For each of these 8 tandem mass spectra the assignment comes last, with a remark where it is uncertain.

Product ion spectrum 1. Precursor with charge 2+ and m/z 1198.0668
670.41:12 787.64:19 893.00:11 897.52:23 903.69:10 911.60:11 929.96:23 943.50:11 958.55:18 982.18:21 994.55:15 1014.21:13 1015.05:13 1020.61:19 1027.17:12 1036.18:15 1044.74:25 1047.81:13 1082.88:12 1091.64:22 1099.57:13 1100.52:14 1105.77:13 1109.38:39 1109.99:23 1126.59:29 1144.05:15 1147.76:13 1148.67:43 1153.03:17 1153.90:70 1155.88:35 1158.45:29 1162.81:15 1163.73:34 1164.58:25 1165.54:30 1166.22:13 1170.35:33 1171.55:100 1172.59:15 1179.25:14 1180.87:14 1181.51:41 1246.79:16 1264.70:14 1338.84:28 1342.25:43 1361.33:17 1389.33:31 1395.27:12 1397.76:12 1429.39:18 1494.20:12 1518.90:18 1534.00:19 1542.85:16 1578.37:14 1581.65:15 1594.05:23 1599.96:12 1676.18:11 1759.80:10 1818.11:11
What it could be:
  NALTGATGSSSDTTPTAAANATTTAAA - 60%
Observed mass: 2394.119 Da
Annotation: 1163.73 -> b13, 1264.70 -> b14, 1164.58 -> b13 isotope

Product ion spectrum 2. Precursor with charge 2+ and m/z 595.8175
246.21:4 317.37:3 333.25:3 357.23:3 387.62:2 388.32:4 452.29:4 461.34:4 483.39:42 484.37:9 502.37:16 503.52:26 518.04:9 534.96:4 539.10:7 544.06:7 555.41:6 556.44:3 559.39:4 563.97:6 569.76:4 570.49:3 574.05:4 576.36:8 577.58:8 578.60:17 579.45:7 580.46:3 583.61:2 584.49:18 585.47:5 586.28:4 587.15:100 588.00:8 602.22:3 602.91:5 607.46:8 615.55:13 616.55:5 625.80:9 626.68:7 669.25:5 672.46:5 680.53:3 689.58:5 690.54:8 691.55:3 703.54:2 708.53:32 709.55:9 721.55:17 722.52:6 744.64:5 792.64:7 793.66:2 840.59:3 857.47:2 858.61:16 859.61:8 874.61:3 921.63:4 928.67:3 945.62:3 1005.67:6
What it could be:
  GVLEAHTPPGGR - 99%
Modifications: none
Intensity explained: 51%
Observed mass: 1189.620 Da
Annotation: 483.39 -> y5, 584.49 -> y6, 721.55 -> y7, 792.64 -> y8, 921.63 -> y9, 518.04 -> y10 2+, 607.46 -> b6, 708.53 -> b7, 703.54 -> y7-H2O, 690.54 -> b7-H2O, 680.53 -> a7, 874.61 -> a9, 587.15 -> p-H2O 2+, 484.37 -> y5 isotope, 585.47 -> y6 isotope, 691.55 -> b7-H2O isotope, 709.55 -> b7 isotope, 722.52 -> y7 isotope, 793.66 -> y8 isotope

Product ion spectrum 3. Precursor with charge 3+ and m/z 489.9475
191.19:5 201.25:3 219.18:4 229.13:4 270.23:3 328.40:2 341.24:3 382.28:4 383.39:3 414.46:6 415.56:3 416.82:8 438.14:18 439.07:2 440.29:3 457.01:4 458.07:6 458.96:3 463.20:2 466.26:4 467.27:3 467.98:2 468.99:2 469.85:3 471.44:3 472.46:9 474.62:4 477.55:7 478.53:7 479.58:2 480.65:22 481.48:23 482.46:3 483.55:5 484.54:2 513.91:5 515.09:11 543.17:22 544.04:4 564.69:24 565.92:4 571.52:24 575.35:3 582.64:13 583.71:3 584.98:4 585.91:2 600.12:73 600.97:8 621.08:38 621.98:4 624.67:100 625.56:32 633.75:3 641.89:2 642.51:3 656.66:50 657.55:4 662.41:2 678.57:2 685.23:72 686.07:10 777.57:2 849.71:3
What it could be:
  VGIAVDTVGQAGRPK - 95%
Modifications: none
Intensity explained: 36%
Observed mass: 1466.821 Da
Annotation: 515.09 -> y10 2+, 564.69 -> y11 2+, 600.12 -> y12 2+, 656.66 -> y13 2+, 438.14 -> y13 3+, 685.23 -> y14 2+, 270.23 -> b3, 341.24 -> b4

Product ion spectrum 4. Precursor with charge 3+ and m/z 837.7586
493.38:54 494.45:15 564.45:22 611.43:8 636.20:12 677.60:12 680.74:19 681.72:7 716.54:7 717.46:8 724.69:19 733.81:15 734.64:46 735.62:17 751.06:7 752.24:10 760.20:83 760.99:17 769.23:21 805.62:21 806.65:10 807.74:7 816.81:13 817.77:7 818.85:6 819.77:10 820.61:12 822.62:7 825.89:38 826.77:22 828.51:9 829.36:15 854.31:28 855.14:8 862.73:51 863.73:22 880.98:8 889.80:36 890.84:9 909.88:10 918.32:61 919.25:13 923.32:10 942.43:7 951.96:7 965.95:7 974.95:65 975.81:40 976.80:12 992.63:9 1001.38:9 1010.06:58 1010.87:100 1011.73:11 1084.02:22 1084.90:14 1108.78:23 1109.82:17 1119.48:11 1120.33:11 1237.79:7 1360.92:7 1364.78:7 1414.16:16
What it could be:
  EGNFYGGNGIVGAQTALGAGLAFAQK - 90%
Modifications: none
Intensity explained: 66%
Observed mass: 2510.254 Da
Annotation: 493.38 -> y4, 564.45 -> y5, 677.60 -> y6, 734.64 -> y7, 805.62 -> y8, 862.73 -> y9, 752.24 -> y16 2+, 611.43 -> b5, 1108.78 -> b11, 1364.78 -> b14, 733.81 -> b15 2+, 769.23 -> b16 2+, 825.89 -> b17 2+, 854.31 -> b18 2+, 889.80 -> b19 2+, 918.32 -> b20 2+, 974.95 -> b21 2+, 1010.06 -> b22 2+, 1084.02 -> b23 2+, 1119.48 -> b24 2+, 716.54 -> y7-H2O, 717.46 -> y7-NH3, 942.43 -> y21-H2O 2+, 822.62 -> b8-NH3, 992.63 -> b10-NH3, 724.69 -> b15-H2O 2+, 760.20 -> b16-H2O 2+, 816.81 -> b17-H2O 2+, 965.95 -> b21-H2O 2+, 1001.38 -> b22-H2O 2+, 494.45 -> y4 isotope, 735.62 -> y7 isotope, 806.65 -> y8 isotope, 863.73 -> y9 isotope, 1109.82 -> b11 isotope

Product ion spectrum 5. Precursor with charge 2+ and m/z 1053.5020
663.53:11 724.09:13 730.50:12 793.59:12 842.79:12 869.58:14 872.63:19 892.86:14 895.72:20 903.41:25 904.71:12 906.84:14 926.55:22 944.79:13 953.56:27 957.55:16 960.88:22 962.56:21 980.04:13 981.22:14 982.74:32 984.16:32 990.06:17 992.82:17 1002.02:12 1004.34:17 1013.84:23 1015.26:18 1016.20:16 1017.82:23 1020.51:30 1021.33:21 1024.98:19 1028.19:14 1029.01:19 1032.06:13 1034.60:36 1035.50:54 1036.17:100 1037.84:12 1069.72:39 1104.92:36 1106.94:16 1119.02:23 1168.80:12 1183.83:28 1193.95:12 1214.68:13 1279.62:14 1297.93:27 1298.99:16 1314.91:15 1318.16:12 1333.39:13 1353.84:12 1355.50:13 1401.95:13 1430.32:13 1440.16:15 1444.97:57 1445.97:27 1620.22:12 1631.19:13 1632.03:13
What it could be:
  SQFLSVFNNSPDETAFFR - 90%
Modifications: none
Intensity explained: 21%
Observed mass: 2104.989 Da
Annotation: 982.74 -> y8, 1069.72 -> y9, 1183.83 -> y10, 1297.93 -> y11, 1444.97 -> y12, 872.63 -> y15 2+, 1037.84 -> b9, 895.72 -> a8, 1298.99 -> y11 isotope, 1445.97 -> y12 isotope

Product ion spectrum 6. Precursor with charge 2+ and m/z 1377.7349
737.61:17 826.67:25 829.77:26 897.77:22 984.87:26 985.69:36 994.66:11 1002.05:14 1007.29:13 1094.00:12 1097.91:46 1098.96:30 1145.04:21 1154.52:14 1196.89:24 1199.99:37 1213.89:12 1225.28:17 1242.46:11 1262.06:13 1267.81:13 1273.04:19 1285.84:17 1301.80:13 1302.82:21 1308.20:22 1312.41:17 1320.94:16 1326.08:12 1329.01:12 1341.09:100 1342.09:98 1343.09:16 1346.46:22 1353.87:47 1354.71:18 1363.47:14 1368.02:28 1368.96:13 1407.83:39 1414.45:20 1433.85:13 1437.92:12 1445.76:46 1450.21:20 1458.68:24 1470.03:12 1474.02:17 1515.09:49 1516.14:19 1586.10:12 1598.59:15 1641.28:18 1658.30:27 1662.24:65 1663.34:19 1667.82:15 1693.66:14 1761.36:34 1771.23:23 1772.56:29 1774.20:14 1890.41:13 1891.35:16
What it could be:
  AGIDPALVQEVFFGNVLSANLGQAPAR - 99%
Modifications: none
Intensity explained: 31%
Observed mass: 2753.455 Da
Annotation: 826.67 -> y8, 897.77 -> y9, 984.87 -> y10, 1097.91 -> y11, 1196.89 -> y12, 1368.02 -> y14, 1515.09 -> y15, 1662.24 -> y16, 1761.36 -> y17, 1199.99 -> y23 2+, 737.61 -> b8, 994.66 -> b10, 1771.23 -> b17, 1098.96 -> y11 isotope, 1516.14 -> y15 isotope, 1663.34 -> y16 isotope

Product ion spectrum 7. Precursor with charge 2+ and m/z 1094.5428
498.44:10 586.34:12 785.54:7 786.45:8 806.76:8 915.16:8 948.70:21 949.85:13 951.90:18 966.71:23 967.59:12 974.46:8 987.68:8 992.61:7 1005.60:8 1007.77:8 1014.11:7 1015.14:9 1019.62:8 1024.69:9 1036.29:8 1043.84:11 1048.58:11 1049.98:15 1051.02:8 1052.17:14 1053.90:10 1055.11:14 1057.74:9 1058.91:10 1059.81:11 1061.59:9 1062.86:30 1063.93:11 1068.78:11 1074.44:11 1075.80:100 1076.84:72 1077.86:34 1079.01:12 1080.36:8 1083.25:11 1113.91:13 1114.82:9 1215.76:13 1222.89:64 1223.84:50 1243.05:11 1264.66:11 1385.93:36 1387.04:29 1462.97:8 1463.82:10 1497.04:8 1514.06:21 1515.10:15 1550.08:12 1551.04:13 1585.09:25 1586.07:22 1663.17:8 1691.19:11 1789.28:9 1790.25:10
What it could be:
  GSAALGFAQYFPNENLLM[Oxidation]TK - 90%
Modifications: oxidation on M18
Intensity explained: 55%
Observed mass: 2187.071 Da
Annotation: 1075.80 -> y9, 1222.89 -> y10, 1385.93 -> y11, 1514.06 -> y12, 1585.09 -> y13, 951.90 -> y16 2+, 966.71 -> b10, 1113.91 -> b11, 1057.74 -> y9-H2O, 1497.04 -> y12-NH3, 785.54 -> b9-H2O, 948.70 -> b10-H2O, 1663.17 -> b16-H2O, 949.85 -> b10-H2O isotope, 967.59 -> b10 isotope, 1076.84 -> y9 isotope, 1114.82 -> b11 isotope, 1223.84 -> y10 isotope, 1387.04 -> y11 isotope, 1515.10 -> y12 isotope, 1586.07 -> y13 isotope

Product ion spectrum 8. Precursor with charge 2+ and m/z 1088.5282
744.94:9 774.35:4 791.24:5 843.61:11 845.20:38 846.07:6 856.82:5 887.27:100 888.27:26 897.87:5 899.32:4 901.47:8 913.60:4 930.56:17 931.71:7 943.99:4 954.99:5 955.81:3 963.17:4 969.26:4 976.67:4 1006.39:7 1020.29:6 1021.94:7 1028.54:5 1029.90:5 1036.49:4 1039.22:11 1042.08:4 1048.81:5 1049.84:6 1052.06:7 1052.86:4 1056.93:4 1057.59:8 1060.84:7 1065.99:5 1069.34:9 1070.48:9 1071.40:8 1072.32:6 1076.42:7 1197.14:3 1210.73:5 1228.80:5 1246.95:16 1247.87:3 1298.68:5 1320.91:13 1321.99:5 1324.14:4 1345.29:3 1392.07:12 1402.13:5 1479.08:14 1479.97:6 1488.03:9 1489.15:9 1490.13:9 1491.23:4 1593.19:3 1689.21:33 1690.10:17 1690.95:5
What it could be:
  DTSALPISAYQVSGEYSM[Oxidation]IK - 90%
Modifications: oxidation on M18
Intensity explained: 35%
Observed mass: 2175.042 Da
Annotation: 843.61 -> y7, 930.56 -> y8, 1029.90 -> y9, 1320.91 -> y11, 1392.07 -> y12, 1479.08 -> y13, 1689.21 -> y15, 845.20 -> y15 2+, 856.82 -> b9, 1246.95 -> b12, 913.60 -> y8-NH3, 1228.80 -> b12-H2O, 931.71 -> y8 isotope, 1247.87 -> b12 isotope, 1321.99 -> y11 isotope, 1479.97 -> y13 isotope, 1690.10 -> y15 isotope

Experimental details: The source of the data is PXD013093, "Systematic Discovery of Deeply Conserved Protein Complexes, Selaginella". Taxon: Selaginella moellendorffii. Enzyme: trypsin. Spectra were acquired on Orbitrap Fusion Lumos. Fragment m/z values are accurate only to about 0.5.